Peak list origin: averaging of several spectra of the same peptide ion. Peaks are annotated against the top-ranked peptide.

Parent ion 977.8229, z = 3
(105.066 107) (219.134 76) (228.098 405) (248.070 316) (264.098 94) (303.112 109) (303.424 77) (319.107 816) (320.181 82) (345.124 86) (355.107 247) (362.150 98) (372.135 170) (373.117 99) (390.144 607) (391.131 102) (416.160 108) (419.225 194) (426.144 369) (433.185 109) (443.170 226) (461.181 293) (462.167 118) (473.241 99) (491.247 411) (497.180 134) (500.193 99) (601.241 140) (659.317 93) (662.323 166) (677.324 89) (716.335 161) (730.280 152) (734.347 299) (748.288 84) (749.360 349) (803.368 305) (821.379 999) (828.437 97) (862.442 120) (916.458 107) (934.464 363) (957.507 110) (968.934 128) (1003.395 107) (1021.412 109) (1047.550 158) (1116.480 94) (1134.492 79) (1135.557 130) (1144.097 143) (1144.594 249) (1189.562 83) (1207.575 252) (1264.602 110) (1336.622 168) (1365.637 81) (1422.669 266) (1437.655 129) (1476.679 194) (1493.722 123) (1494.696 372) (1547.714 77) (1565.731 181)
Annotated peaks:
  828.437 y16++
  1144.097 y23++
  1422.669 y29++
  1135.557 y23-NH3++
  228.098 b3-H2O
  1144.594 y23++ isotope
Best hit: SASAN(+0.98)NVSSTVVSAPELSDAGVTASDKLPR [0.35]; else SASANN(+0.98)VSSTVVSAPELSDAGVTASDKLPR [0.25]
Positional isomers that this scan does not fully resolve.

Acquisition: Sample species: Escherichia coli. Peptide fragmentation: HCD.